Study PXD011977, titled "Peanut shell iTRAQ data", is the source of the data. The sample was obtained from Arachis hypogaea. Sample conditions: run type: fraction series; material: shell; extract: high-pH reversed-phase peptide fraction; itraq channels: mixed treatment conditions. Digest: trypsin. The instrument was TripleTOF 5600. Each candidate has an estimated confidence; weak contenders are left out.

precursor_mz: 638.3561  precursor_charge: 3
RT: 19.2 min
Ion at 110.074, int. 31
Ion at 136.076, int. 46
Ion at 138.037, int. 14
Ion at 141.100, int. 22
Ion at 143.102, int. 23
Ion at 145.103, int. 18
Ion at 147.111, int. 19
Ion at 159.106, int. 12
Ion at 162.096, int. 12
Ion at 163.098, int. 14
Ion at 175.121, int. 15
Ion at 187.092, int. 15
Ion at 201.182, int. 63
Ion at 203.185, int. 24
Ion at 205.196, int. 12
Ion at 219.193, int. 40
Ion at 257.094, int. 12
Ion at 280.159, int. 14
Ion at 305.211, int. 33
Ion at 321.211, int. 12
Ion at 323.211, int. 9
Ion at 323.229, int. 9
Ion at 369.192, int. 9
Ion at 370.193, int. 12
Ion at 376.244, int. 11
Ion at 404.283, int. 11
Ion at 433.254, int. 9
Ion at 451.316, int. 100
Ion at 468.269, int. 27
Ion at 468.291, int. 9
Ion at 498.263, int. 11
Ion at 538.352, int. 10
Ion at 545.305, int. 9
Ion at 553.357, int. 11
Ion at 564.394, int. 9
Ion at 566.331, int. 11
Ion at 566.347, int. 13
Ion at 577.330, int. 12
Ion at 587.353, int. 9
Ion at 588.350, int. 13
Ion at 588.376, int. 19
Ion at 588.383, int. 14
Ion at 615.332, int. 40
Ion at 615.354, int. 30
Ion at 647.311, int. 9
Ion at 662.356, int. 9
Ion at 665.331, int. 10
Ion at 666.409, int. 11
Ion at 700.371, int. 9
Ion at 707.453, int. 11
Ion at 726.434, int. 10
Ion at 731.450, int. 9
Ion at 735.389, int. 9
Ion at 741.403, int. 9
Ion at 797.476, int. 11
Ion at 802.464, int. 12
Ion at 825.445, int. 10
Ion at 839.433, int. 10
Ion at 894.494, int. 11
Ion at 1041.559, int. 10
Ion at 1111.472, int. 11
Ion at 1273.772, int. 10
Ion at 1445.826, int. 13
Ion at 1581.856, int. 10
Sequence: (itraq8)-YFPLSEAAAAHK(itraq8) (0.90)
Modified residues: an iTRAQ 8-plex tag on the N-terminus and an iTRAQ 8-plex tag on K12
Share of listed intensity explained: 31%
Bonds covered: 5 of 11
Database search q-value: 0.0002
Protein's organism: Arachis hypogaea
Measured neutral mass: 1912.046 Da
Stretches of unproven order: P3-E6
Fragment matches: 451.316 y1 | 588.376 y2 | 1445.826 y11 | 468.269 b1 | 615.354 b2 | 1041.559 b6 | 894.494 b5-18 | 587.353 a2 | 110.074 imm H | 136.076 imm Y | 305.211 cleaved tag